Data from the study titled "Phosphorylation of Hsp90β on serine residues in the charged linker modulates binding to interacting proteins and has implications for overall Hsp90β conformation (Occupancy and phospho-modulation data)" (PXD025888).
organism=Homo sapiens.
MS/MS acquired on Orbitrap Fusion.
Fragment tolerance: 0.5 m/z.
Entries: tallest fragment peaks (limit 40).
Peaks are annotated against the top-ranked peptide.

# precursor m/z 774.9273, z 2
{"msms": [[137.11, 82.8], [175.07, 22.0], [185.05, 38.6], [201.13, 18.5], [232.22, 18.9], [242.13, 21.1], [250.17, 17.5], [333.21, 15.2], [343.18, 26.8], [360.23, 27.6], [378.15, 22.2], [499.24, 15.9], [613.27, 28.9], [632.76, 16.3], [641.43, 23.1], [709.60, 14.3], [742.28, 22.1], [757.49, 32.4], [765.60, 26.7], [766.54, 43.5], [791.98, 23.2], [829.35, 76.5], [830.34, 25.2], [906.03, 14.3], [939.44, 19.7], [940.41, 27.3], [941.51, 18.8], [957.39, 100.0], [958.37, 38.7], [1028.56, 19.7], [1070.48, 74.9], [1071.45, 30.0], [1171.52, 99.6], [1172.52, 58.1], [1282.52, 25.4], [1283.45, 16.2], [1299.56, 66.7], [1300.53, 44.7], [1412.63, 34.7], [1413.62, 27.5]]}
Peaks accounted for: 957.39 is y8 | 1171.52 is y10 | 829.35 is y7 | 1070.48 is y9 | 1299.56 is y11 | 1172.52 is y10 M+1 | 1300.53 is y11 M+1 | 958.37 is y8 M+1 | 185.05 is y1 | 1412.63 is y12 | 1071.45 is y9 M+1 | 613.27 is y5 | 360.23 is b3-18 | 1413.62 is y12 M+1 | 940.41 is y8-17 | 1282.52 is y11-17 | 830.34 is y7 M+1 | 641.43 is y11-18^2 | 378.15 is b3 | 742.28 is y6 | 939.44 is y8-18 | 232.22 is b2-18 | 941.51 is y8-17 M+1 | 250.17 is b2 | 1283.45 is y11-17 M+1 | 499.24 is y4
Shortlist:
#1 K[Label:13C(6)15N(2)]LQTLQSENSNLR[Label:13C(6)15N(4)] (99%)
Mods: a heavy SILAC label on K1 and a heavy SILAC label on R13; Chemical formula: C51[13C]12H111N15[15N]6O23; Calculated mass: 1547.8386 Da; Mass error: +0.9 ppm; Explained intensity: 73%; Organism: Homo sapiens; Measured neutral mass: 1547.840 Da; Residues the ladder does not order: S10-L12